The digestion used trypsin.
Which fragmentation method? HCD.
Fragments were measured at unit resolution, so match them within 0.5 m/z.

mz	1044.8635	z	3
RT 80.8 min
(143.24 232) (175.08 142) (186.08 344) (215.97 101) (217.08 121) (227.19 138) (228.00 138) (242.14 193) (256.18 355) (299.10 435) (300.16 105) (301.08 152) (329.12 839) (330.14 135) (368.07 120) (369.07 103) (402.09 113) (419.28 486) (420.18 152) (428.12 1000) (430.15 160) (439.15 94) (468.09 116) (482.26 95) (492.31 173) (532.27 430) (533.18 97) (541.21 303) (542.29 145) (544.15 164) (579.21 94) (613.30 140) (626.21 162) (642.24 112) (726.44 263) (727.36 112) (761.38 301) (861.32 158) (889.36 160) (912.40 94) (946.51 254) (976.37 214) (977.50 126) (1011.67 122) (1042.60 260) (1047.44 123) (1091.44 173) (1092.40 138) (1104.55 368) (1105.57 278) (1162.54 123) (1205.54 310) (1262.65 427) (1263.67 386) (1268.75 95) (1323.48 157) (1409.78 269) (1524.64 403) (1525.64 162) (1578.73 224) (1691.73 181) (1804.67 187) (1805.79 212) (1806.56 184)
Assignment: ANLLSPFGKNPELQVDFGTGTGQGGDIPFR
Est. probability: 85%
Other candidates: something else, 15%
Chemical formula: C140H214N38O44
Monoisotopic mass: 3131.5676 Da
Mass error: +0.3 ppm
Residues whose order the peaks leave open: A1-N2, L4-N10, P11-E12, L13-V15, G24-D26, P28-F29
Peak identities:
m/z 175.08: y1
m/z 186.08: b2
m/z 299.10: b3
m/z 419.28: y3
m/z 420.18: y3 13C
m/z 482.26: b5-NH3
m/z 532.27: y4
m/z 533.18: y4 13C
m/z 726.44: b7-NH3
m/z 727.36: b7-NH3 13C
m/z 761.38: y7
m/z 889.36: y8
m/z 946.51: y9
m/z 1042.60: b10
m/z 1047.44: y10
m/z 1104.55: y11
m/z 1105.57: y11 13C
m/z 1205.54: y12
m/z 1262.65: y13
m/z 1263.67: y13 13C
m/z 1268.75: b12
m/z 1409.78: y14
m/z 1524.64: y15
m/z 1525.64: y15 13C